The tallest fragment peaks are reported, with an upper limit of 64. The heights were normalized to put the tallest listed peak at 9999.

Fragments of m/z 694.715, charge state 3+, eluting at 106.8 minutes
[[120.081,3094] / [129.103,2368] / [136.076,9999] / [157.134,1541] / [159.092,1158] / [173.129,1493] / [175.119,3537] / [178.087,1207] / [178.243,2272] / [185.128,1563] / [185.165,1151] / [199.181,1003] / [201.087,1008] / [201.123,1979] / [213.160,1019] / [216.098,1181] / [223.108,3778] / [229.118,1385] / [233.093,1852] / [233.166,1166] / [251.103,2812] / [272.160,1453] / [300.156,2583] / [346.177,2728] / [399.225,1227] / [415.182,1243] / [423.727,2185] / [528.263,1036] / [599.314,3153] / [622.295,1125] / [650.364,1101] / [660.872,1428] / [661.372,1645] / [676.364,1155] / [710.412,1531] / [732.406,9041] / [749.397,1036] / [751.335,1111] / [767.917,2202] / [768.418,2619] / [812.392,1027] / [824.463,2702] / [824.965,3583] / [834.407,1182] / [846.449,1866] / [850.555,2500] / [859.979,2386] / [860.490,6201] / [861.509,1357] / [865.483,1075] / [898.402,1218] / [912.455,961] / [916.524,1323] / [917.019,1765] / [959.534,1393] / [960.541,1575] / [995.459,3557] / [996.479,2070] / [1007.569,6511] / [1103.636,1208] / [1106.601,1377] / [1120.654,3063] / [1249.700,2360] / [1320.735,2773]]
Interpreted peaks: y1+ +R 175.119 | y6+ 732.406 | y8+ +FK 1007.569 | y9+ +I 1120.654 | y10+ +E 1249.700 | y11+ +A 1320.735 | y11++ 660.872 | y13++ +DV 767.917 | y14++ +L 824.463 | y15++ +A 859.979 | y16++ +L 916.524 | b2+ +YS 251.103 | y9-NH3+ 1103.636 | b2-H2O+ 233.093 | b3-H2O+ 346.177 | a2+ 223.108 | internal LA-CO 157.134 | internal SL-CO 173.129 | internal LA 185.128 | internal AE 201.087 | internal SL 201.123 | internal LD 229.118 | internal SLA 272.160 | internal ALD 300.156 | internal ALDV 399.225 | internal DVAE 415.182 | Imm-F 120.081 | Imm-Y 136.076 | y11++ isotope 661.372 | y13++ isotope 768.418 | y14++ isotope 824.965 | y16++ isotope 917.019
Best candidate: YSLALDVAEIFKPVFVDR - 99%
Explained intensity: 62% | Bonds covered: 10 of 17 | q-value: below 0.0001 | Measured neutral mass: 2081.123 Da | Order not fixed by the main ion series: Y1-S2, D6-V7, F11-K12, P13-D17

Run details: Source organism: Moorella thermoacetica ATCC 39073. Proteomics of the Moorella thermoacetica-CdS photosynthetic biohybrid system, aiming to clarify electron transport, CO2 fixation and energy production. Protein digestion was performed with trypsin. Tandem mass spectra were obtained on Orbitrap Fusion Lumos by means of HCD fragmentation.